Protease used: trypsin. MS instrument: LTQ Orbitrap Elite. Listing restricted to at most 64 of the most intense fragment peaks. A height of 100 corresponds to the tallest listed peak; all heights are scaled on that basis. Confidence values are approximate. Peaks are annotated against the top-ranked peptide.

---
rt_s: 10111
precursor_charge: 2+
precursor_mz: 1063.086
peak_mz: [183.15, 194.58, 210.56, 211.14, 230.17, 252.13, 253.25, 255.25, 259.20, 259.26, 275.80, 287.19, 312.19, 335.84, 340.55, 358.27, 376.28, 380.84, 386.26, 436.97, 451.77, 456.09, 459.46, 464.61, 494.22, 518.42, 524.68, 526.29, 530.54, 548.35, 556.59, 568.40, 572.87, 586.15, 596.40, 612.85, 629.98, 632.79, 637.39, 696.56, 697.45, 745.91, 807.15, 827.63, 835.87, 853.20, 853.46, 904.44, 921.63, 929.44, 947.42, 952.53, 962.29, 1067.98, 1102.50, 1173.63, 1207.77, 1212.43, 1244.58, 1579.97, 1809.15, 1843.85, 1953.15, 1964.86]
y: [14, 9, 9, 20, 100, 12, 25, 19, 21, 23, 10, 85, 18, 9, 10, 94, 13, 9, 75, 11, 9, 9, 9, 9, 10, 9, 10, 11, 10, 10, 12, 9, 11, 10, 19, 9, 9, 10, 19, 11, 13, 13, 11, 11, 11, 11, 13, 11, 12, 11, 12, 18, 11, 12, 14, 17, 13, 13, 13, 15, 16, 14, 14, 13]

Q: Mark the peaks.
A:
230.17,tag ion
358.27,a2
287.19,b1
386.26,b2
259.20,a1
596.40,b4
637.39,y3
952.53,y6
312.19,internal-PLT
1173.63,b9
376.28,y1
853.46,y5
697.45,b5
526.29,internal-PLTVD
568.40,a4

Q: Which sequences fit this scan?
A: {"(+229.16)-GVPLTVDFDVSEFNK(+229.16)": "very strong"}

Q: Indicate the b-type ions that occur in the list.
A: b1, b2, b4, b5 and b9.

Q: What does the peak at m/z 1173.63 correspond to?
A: The peak at m/z 1173.63 is assigned to b9, which represents the first 9 residues (GVPLTVDFD), charge 1+.